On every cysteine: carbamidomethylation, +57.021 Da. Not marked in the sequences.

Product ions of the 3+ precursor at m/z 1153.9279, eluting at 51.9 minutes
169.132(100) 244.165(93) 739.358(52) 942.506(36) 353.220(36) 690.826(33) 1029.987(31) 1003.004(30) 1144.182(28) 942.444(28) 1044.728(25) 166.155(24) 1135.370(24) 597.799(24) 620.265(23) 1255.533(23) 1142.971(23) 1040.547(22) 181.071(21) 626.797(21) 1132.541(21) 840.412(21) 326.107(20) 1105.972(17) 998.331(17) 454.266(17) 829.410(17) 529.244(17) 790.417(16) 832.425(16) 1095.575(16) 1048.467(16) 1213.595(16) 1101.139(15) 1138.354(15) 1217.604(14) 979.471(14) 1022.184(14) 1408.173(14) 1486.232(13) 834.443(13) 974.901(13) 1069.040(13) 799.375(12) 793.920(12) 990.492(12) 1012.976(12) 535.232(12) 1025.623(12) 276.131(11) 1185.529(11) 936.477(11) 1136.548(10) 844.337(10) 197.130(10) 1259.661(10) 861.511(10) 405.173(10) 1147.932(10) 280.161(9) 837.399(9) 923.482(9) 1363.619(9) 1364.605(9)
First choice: [+43.0058]-HPQELLASADFQPVPSIVGVNNNEFGWLIPK [low]
Precursor neutral mass: 3458.762 Da
Peaks accounted for:
  181.071 b1
  244.165 y2
  454.266 int. PSIVG
  535.232 b4
  626.797 b11(2+)
  690.826 b12(2+)
  739.358 b13(2+)
  793.920 y14(2+)
  832.425 b7
  942.506 y17(2+)
  990.492 b9
  1040.547 y19(2+)
  1095.575 y20-H2O(2+)
  1147.932 p-H2O(3+)
  1363.619 b12-NH3

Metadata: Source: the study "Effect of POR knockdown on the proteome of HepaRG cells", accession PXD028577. Species sampled: Homo sapiens. Conditions of this sample: strain: HepaRG; material: differentiated HepaRG cells. Digestion: trypsin. Acquisition was done on 6550 iFunnel Q-TOF LC/MS.